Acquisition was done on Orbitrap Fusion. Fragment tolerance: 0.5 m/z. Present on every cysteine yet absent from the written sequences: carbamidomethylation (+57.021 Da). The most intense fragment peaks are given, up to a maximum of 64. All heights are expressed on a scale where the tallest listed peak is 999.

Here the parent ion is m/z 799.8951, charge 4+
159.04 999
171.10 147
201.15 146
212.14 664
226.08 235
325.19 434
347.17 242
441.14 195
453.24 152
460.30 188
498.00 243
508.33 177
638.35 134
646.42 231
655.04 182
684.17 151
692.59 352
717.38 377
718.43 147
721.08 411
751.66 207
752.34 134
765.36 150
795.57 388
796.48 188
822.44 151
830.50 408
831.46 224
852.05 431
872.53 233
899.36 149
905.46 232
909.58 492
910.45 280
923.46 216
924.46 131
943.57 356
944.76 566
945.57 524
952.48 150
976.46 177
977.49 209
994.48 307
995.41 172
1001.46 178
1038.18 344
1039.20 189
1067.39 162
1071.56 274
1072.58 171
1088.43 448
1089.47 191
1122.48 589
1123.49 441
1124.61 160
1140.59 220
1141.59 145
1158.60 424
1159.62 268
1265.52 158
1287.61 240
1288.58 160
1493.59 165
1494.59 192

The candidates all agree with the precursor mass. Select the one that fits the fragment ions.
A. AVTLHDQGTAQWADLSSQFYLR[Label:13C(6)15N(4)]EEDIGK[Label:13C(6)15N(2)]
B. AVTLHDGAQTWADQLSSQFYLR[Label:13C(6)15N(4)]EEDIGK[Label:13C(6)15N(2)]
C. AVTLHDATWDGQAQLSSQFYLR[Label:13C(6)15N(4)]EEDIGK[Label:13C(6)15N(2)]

A

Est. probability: 99%
Labelled peaks: Imm-W 159.04, y2 212.14, b11 1122.48, y16^2+ 944.76, y15^2+ 909.58, b11 13C 1123.49, y3 325.19, y14^2+ 852.05, y17^3+ 692.59, y17^2+ 1038.18, b10 994.48, b10^2+ 498.00, y10 1287.61, b9-18 905.46, y9 1140.59, b9 923.46, y8 977.49, b14 1494.59, b12^2+ 655.04, b10-18 976.46, b10 13C 995.41, b26^2+ 1493.59, y10 13C 1288.58, b8 822.44, b7 765.36, b2 171.10, y9 13C 1141.59, b9 13C 924.46